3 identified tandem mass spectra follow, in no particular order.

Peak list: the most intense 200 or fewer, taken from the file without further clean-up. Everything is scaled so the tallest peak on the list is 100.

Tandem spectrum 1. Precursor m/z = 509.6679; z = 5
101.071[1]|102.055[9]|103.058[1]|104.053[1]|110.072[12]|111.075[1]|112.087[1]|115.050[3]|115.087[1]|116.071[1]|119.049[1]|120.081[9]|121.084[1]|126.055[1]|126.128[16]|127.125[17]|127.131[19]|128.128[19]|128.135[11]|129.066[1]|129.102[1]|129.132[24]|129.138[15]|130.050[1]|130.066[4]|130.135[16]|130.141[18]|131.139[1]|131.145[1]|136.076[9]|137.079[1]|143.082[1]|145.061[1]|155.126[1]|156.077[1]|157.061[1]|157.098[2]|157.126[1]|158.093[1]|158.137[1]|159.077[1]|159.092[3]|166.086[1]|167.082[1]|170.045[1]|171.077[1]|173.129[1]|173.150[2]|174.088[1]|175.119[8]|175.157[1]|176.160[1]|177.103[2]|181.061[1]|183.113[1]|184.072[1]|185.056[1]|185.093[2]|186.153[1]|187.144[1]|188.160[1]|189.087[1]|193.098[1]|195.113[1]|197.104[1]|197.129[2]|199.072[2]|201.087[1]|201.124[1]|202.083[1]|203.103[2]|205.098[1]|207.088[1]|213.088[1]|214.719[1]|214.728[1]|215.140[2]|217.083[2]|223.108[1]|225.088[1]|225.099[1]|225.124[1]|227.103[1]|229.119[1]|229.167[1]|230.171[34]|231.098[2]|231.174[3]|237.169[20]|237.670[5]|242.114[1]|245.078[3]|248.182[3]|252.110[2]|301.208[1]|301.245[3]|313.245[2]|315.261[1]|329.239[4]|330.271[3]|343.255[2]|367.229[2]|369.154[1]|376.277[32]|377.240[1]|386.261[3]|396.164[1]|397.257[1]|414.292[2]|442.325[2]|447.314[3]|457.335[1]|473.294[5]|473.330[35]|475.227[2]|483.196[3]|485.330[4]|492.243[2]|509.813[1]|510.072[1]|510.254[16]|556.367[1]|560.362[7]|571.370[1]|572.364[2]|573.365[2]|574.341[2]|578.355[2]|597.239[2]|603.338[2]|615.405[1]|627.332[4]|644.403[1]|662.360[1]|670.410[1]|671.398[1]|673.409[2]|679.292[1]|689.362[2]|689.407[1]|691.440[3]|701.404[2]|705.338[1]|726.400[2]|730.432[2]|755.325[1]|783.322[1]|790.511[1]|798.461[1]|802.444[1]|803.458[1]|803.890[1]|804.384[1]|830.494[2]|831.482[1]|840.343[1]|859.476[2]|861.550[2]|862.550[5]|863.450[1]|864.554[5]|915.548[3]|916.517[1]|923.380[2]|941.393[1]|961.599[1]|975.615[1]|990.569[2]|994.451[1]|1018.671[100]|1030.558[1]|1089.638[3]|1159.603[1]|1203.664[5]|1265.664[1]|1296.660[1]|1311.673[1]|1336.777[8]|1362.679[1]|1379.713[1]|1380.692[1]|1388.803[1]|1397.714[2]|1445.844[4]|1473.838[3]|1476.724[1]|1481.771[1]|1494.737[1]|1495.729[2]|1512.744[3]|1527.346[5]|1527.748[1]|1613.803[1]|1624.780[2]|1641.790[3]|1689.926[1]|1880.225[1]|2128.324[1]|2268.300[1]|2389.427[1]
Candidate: GGSGSHNWGTVK[+229.1629]DELTESPK[+229.1629]
P(correct): 99%
Precursor error: +0.4 ppm
Peaks accounted for:
mz,ion
102.055,E immonium
103.058,E immonium M+1
110.072,H immonium
111.075,H immonium M+1
115.050,b2
126.128,tag reporter
127.125,tag reporter
127.131,tag reporter
128.128,tag reporter
128.135,tag reporter
129.132,tag reporter
129.138,tag reporter
130.135,tag reporter
130.141,tag reporter
131.139,tag reporter
131.145,tag reporter
159.092,W immonium
174.088,a3
184.072,b3-H2O
202.083,b3
230.171,tag ion
231.174,tag ion M+1
237.169,y2++
237.670,y2++ M+1
369.154,internal SGSH
376.277,y1
396.164,internal GSHN
473.330,y2
483.196,b6
560.362,y3
572.364,internal VK[+229.1629]D
597.239,b7
615.405,internal GTVK[+229.1629]
671.398,y4-H2O
673.409,internal TVK[+229.1629]D
689.407,y4
701.404,internal VK[+229.1629]DE
755.325,a8
783.322,b8
840.343,b9
923.380,b10-H2O
941.393,b10
1379.713,b12-H2O
1380.692,b12-NH3
1397.714,b12
1494.737,b13-H2O
1495.729,b13-NH3
1512.744,b13
1641.790,b14

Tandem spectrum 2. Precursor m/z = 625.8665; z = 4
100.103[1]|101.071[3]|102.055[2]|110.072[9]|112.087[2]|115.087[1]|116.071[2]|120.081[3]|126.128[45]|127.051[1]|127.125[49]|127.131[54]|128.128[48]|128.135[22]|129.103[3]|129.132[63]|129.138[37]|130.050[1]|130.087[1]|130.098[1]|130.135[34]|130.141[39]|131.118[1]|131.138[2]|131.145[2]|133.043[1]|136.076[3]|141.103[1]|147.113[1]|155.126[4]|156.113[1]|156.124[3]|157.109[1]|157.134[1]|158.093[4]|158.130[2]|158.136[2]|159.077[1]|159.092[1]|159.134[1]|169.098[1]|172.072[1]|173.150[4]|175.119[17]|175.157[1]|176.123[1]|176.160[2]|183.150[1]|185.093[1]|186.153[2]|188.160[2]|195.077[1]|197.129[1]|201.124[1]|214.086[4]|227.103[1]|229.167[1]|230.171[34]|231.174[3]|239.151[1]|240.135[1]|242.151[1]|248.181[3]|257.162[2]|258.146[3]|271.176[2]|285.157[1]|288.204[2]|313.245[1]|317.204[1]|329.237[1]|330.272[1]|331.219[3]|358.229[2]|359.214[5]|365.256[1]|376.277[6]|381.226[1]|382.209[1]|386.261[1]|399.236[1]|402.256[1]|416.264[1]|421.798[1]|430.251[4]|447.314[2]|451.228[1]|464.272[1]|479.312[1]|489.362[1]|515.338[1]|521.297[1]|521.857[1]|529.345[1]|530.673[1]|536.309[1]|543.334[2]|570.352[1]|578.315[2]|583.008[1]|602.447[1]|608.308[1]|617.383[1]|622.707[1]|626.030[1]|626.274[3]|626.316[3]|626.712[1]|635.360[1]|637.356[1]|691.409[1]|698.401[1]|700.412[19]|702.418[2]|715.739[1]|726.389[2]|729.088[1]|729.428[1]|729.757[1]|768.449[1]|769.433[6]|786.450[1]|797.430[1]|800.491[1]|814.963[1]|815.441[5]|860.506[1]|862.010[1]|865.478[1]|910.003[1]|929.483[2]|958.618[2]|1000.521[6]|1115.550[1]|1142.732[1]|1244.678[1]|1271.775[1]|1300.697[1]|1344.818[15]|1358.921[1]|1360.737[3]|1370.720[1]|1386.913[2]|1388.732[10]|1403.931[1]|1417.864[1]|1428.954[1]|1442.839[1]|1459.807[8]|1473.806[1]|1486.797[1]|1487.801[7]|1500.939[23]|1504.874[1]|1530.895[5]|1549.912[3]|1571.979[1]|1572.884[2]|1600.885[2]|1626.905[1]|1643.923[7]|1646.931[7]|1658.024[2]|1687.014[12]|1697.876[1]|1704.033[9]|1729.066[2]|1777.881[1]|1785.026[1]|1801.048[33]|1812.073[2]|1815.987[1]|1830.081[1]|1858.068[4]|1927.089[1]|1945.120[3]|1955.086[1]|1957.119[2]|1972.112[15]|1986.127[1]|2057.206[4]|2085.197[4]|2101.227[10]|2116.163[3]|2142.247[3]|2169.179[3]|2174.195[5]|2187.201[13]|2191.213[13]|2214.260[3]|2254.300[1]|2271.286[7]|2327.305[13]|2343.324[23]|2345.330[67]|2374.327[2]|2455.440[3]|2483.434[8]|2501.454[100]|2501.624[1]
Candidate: [+229.1629]-EALGK[+229.1629]AK[+229.1629]DANN[+0.9840]GNLQLR
P(correct): 99%
Precursor error: -0.4 ppm
Peaks accounted for:
mz,ion
101.071,Q immonium
102.055,E immonium
112.087,R-NH3 immonium
126.128,tag reporter
127.125,tag reporter
127.131,tag reporter
128.128,tag reporter
128.135,tag reporter
129.132,tag reporter
129.138,tag reporter
130.135,tag reporter
130.141,tag reporter
131.138,tag reporter
131.145,tag reporter
157.109,y1-H2O
158.093,y1-NH3
175.119,y1
176.123,y1 M+1
230.171,tag ion
231.174,tag ion M+1
242.151,internal ALG
271.176,y2-NH3
285.157,internal GNL
288.204,y2
331.219,a1
359.214,b1
399.236,y3-NH3
402.256,a2
416.264,y3
430.251,b2
479.312,b5++
515.338,a3
529.345,y4
543.334,b3
700.412,y6
815.441,y7
929.483,y8
1000.521,y9
1115.550,y10
1500.939,b8
1571.979,b9
1801.048,b11
1830.081,a12
1858.068,b12
1955.086,b13-NH3
1972.112,b13
2057.206,a14
2085.197,b14
2142.247,y16

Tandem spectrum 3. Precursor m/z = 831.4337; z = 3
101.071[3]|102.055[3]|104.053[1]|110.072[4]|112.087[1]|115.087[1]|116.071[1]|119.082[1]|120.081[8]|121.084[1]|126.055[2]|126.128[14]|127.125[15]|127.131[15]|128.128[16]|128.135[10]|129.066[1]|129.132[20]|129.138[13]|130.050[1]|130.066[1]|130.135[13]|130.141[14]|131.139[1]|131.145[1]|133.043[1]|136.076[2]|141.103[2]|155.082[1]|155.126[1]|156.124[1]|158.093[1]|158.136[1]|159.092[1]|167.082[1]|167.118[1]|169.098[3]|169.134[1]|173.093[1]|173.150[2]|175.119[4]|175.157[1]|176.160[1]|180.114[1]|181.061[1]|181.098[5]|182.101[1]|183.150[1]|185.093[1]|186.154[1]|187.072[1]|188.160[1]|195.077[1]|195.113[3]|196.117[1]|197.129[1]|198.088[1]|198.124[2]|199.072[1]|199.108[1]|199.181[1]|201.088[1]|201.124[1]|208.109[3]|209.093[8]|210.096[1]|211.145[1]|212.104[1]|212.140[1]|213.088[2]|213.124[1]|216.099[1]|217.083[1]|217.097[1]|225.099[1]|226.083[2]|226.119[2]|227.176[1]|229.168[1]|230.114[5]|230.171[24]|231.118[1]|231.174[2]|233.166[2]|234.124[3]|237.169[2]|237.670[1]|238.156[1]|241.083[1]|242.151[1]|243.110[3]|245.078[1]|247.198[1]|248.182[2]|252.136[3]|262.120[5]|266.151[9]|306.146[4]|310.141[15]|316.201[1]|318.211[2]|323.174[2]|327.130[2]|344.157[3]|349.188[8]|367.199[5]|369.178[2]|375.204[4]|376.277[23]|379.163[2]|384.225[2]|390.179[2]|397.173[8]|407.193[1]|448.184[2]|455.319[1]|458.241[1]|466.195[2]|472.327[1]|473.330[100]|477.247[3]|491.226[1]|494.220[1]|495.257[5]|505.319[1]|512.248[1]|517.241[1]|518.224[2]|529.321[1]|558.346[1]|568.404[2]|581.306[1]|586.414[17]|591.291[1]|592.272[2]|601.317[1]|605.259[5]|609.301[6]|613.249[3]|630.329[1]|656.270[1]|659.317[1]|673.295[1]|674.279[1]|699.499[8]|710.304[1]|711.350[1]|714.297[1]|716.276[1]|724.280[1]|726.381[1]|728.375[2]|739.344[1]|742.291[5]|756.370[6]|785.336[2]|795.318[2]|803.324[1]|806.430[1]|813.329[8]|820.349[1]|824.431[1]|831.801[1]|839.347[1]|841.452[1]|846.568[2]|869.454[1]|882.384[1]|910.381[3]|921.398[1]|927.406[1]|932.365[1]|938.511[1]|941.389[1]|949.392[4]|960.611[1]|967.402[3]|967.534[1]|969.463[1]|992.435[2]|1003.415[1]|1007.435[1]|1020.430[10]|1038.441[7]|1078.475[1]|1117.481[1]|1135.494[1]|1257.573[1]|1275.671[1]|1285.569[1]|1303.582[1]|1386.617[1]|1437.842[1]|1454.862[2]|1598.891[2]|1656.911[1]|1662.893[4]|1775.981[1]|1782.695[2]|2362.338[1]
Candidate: QPPPDSSEEAPPATQNFIIPK[+229.1629]
P(correct): 99%
Precursor error: -0.2 ppm
Peaks accounted for:
mz,ion
101.071,a1
102.055,E immonium
120.081,F immonium
121.084,F immonium M+1
126.128,tag reporter
127.125,tag reporter
127.131,tag reporter
128.128,tag reporter
128.135,tag reporter
129.132,tag reporter
129.138,tag reporter
130.135,tag reporter
130.141,tag reporter
131.139,tag reporter
131.145,tag reporter
141.103,internal AP-CO
155.082,internal AT-H2O
167.118,internal PP-CO
169.098,internal AP
173.093,internal AT
183.150,internal IP-CO
185.093,internal PD-CO
195.113,internal PP
196.117,internal PP M+1
198.124,a2
199.072,internal SE-H2O
199.181,internal II-CO
201.088,internal EA
208.109,b2-H2O
209.093,b2-NH3
210.096,b2-NH3 M+1
211.145,internal IP
212.104,internal TQ-H2O
213.088,internal PD
217.083,internal SE
226.119,b2
227.176,internal II
230.114,internal TQ
230.171,tag ion
231.118,internal TQ M+1
231.174,tag ion M+1
234.124,internal NF-CO
237.169,y2++
237.670,y2++ M+1
243.110,internal QN
262.120,internal NF
266.151,internal APP
306.146,b3-NH3
310.141,internal PPD
323.174,b3
344.157,internal TQN
367.199,internal PPAT
375.204,internal NFI
376.277,y1
390.179,internal QNF
397.173,internal PPDS
407.193,internal PPPD
455.319,y2-H2O
473.330,y2
491.226,internal TQNF
495.257,internal PPATQ
512.248,internal PATQN
517.241,b5-H2O
518.224,b5-NH3
568.404,y3-H2O
586.414,y3
605.259,b6-NH3
609.301,internal PPATQN
613.249,internal PPDSSE
659.317,internal PATQNF
699.499,y4
820.349,b8-H2O
846.568,y5
949.392,b9-H2O
960.611,y6
967.402,b9
1020.430,b10-H2O
1038.441,b10
1117.481,b11-H2O
1135.494,b11
1285.569,b13-H2O
1303.582,b13
1386.617,b14-H2O
1437.842,y11-NH3
1454.862,y11

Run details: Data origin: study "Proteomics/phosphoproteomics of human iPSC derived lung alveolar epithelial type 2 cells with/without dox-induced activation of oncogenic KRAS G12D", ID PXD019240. Source species: Homo sapiens. The protease here was trypsin. The spectra were recorded on Q Exactive HF-X. Multiply charged fragments may be listed at their singly charged m/z, since the data were charge-deconvoluted.